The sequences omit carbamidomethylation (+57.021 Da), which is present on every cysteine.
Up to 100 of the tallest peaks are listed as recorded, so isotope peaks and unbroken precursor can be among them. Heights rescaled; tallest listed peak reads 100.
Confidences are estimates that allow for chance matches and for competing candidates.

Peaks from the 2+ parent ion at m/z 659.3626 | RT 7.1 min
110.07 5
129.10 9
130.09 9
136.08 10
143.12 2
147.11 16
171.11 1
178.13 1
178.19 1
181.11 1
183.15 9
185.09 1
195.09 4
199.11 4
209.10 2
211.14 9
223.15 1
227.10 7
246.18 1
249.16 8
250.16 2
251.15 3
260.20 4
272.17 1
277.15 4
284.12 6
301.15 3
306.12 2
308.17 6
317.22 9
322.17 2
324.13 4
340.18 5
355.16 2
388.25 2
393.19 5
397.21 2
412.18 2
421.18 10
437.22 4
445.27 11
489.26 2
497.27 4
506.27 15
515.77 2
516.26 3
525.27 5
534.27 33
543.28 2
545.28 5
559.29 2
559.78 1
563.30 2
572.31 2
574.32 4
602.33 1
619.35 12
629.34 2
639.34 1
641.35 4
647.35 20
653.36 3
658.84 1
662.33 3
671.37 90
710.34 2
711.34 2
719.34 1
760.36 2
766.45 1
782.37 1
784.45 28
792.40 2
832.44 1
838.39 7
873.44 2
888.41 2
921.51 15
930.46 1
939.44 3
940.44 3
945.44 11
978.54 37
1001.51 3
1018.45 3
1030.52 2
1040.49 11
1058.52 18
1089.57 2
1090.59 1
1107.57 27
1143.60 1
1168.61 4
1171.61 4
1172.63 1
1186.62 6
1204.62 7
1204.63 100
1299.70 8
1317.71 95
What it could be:
1) LPEGHLPEGAGLK (0.99)
Elemental formula: C59H96N16O18 | Matched intensity: 82% | Backbone bonds with an ion: 12 of 12 | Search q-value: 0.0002 | Stretches of unproven order: none
Marked peaks: 110.07 is immonium H; 129.10 is y1-H2O; 130.09 is y1-NH3; 143.12 is int(GL-CO); 147.11 is y1; 171.11 is int(GL); 183.15 is a2; 195.09 is int(GH); 199.11 is int(PE-CO); 211.14 is b2; 223.15 is int(HL-CO); 227.10 is int(PE); 251.15 is int(HL); 260.20 is y2; 284.12 is int(PEG); 306.12 is int(EGH-H2O); 308.17 is int(GHL); 317.22 is y3; 322.17 is b3-H2O; 324.13 is int(EGH); 340.18 is b3; 355.16 is int(PEGA); 388.25 is y4; 397.21 is b4; 412.18 is int(PEGAG); 421.18 is int(PEGH); 445.27 is y5; 506.27 is a5; 516.26 is b5-H2O; 525.27 is int(PEGAGL); 534.27 is b5; 574.32 is y6; 619.35 is a6; 629.34 is b6-H2O; 647.35 is b6; 653.36 is y7-H2O; 671.37 is y7; 766.45 is y8-H2O; 784.45 is y8; 873.44 is b8; 921.51 is y9; 930.46 is b9; 978.54 is y10; 1001.51 is b10; 1058.52 is b11; 1089.57 is y11-H2O; 1107.57 is y11; 1171.61 is b12; 1186.62 is y12-H2O; 1204.63 is y12; 1317.71 is precursor

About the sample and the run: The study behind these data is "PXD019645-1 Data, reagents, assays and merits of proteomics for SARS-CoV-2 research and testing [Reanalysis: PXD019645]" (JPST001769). Proteins were cut into peptides with trypsin. MS instrument: Orbitrap Fusion Lumos.